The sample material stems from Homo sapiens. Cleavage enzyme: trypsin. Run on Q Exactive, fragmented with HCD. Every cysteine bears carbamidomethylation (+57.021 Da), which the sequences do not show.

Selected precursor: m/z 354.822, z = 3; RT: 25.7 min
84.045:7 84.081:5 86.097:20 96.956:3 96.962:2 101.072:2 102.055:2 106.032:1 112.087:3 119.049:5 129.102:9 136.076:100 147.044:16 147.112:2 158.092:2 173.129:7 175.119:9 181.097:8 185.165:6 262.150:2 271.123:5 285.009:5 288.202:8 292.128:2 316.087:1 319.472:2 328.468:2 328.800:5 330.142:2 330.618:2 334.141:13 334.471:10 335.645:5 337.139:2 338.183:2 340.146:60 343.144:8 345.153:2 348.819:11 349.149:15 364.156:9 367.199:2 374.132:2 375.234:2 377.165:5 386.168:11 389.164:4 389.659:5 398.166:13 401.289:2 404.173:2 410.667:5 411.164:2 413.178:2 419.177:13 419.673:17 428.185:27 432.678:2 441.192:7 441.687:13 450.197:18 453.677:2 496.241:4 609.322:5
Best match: YQTEQSLR with a calcium ion in place of two protons (+37.947 Da); the site is not settled
Est. probability: 0.90
Neutral mass: 1061.444 Da
Assignments: imm(Q-NH3) = 84.045, imm(L/I) = 86.097, imm(Q) = 101.072, imm(R-NH3) = 112.087, imm(Y) = 136.076, y1-NH3 = 158.092, y1 = 175.119, y2 = 288.202, b2 = 292.128, y5++ = 335.645, p-H2O+++ = 348.819, p-NH3+++ = 349.149, y3 = 375.234, y6-H2O++ = 377.165, y6++ = 386.168, y7-H2O++ = 441.192, y7-NH3++ = 441.687, y7++ = 450.197